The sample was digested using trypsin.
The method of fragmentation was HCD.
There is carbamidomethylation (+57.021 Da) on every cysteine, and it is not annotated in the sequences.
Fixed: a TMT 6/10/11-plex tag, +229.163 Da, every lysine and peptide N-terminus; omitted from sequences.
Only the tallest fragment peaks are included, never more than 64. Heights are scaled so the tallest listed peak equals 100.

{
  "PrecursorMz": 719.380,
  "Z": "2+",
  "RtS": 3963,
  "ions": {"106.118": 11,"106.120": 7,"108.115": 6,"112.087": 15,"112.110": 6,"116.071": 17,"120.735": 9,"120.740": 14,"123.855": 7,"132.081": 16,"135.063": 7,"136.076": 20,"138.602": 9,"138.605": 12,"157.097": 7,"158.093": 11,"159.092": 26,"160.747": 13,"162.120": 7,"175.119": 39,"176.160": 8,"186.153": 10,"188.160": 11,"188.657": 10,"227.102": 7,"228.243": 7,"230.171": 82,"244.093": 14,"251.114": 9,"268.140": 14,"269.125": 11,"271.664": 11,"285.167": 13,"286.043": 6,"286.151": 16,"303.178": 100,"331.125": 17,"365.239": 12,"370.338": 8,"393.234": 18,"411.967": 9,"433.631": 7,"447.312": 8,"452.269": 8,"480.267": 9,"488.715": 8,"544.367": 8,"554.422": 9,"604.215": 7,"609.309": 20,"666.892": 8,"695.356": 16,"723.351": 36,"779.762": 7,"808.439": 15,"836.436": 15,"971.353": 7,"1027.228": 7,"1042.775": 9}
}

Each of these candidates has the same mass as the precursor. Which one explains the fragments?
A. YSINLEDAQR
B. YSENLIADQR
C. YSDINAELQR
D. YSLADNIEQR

The answer is B.

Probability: 99%
Identified fragments: 112.087 = R-NH3 immonium; 136.076 = Y immonium; 158.093 = y1-NH3; 175.119 = y1; 230.171 = tag ion; 285.167 = y2-H2O; 286.151 = y2-NH3; 303.178 = y2; 331.125 = internal-SEN; 365.239 = a1; 393.234 = b1; 452.269 = a2; 480.267 = b2; 609.309 = b3; 695.356 = a4; 723.351 = b4; 808.439 = a5; 836.436 = b5